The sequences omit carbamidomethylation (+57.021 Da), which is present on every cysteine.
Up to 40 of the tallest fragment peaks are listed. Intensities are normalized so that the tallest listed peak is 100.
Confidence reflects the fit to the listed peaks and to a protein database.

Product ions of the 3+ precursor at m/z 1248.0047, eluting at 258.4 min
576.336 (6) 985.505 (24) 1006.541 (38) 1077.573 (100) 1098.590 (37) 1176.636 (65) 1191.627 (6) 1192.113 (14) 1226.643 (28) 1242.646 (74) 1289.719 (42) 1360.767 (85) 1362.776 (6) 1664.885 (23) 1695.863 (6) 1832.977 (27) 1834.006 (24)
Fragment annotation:
576.34 → y6
1006.54 → y10
1077.57 → y11 +A
1176.64 → y12 +V
1289.72 → y13 +L
1360.77 → y14 +A
1832.98 → y19
985.51 → b10
1098.59 → b11 +L
1226.64 → b13 +GA
1695.86 → b19
1191.63 → b26^2
Hits:
#1 TGTANLRDGVLGAGGAGNLTLGSTNIALVATDTLSSVVGK: strong, 90%
Calculated monoisotopic mass: 3740.9908 Da
Matched intensity: 77%
Protein match: Flagellin (fliC, Q88ES5)
Taxon: Pseudomonas putida
Residues the ladder does not order: T1-V10, G12-A13, G14-L19, T20-L21, G22-I26, T31-L34, S35-K40

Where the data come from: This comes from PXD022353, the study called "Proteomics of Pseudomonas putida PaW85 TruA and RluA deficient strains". The origin of the sample is Pseudomonas putida KT2440. Recorded for this sample: strain: PaW85 (KT2440 isogenic); material: whole cells; genotype: rluA deletion; medium: M9 glucose + casamino acids; time: mid-log phase. The proteins were cleaved with trypsin. Spectra were acquired on LTQ Orbitrap XL.